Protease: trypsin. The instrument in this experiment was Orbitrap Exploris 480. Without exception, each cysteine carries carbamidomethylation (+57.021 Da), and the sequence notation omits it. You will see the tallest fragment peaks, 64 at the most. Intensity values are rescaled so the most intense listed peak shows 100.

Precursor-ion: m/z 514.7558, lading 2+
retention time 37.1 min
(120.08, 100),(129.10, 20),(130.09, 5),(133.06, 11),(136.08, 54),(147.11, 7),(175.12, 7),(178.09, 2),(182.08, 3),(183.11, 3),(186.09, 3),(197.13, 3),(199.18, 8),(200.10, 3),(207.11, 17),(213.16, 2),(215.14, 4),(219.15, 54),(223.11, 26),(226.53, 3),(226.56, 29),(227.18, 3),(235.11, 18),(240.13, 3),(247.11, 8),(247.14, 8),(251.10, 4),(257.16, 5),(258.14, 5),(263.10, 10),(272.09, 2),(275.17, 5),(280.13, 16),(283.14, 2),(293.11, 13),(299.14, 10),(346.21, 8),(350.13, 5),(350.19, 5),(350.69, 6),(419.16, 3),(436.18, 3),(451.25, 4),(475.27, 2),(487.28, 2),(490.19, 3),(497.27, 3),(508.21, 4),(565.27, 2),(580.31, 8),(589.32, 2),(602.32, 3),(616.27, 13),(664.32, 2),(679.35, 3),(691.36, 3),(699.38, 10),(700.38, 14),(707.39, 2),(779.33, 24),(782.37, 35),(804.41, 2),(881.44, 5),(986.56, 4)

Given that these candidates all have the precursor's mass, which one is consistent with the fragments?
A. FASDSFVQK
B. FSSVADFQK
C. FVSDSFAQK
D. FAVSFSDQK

It's C: FVSDSFAQK. Matches among the b and y ions: 4 for A, 4 for B, 7 for C and 3 for D.

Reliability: very strong
Peak labels: 147.11: y1 | 275.17: y2 | 346.21: y3 | 580.31: y5 | 782.37: y7 | 881.44: y8 | 247.14: b2 | 129.10: y1-H2O | 130.09: y1-NH3 | 257.16: y2-H2O | 258.14: y2-NH3 | 219.15: a2 | 350.13: internal-DSF | 120.08: imm F